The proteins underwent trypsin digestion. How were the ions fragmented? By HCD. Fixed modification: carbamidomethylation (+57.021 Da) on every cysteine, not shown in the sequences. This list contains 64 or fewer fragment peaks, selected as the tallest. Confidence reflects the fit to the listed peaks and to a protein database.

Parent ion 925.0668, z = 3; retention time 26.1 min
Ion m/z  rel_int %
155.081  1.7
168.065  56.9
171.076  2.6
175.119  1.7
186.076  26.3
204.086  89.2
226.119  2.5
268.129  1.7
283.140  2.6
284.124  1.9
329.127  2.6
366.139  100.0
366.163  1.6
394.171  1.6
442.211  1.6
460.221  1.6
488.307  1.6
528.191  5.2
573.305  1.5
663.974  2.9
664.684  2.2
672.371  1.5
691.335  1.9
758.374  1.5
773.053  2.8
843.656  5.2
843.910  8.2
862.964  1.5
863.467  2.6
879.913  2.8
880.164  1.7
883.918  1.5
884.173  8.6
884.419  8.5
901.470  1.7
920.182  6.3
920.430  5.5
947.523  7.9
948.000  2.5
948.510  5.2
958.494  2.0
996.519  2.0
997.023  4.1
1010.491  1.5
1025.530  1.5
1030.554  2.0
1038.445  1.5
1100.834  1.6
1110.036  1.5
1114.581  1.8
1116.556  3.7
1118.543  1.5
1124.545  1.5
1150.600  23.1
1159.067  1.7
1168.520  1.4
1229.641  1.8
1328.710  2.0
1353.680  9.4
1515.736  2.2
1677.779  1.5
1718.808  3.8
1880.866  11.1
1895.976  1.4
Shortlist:
* N[+1825.6610]MTLLVEK, 90%
Modifications: an N-glycan of composition HexNAc5Hex5 on N1
Elemental formula: C111H189N15O63S
Calculated mass: 2772.1767 Da
Precursor mass error: +0.7 ppm
Backbone bonds with an ion: 3 of 7
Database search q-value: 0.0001
Observed mass: 2772.179 Da
Order not shown by the fragments: N1-L4, E7-K8
Annotated peaks: 168.065 ox HexNAc-2H2O, 186.076 ox HexNAc-H2O, 204.086 ox HexNAc, 329.127 b3-H2O+, 366.139 ox HexHexNAc, 442.211 b4-H2O+, 460.221 b4+, 488.307 y4+, 528.191 ox Hex2HexNAc, 573.305 b5+, 672.371 b6+, 758.374 Y3++, 920.430 Y5++, 947.523 Y0+, 1150.600 Y1+, 1353.680 Y2+, 1515.736 Y3+, 1677.779 Y4+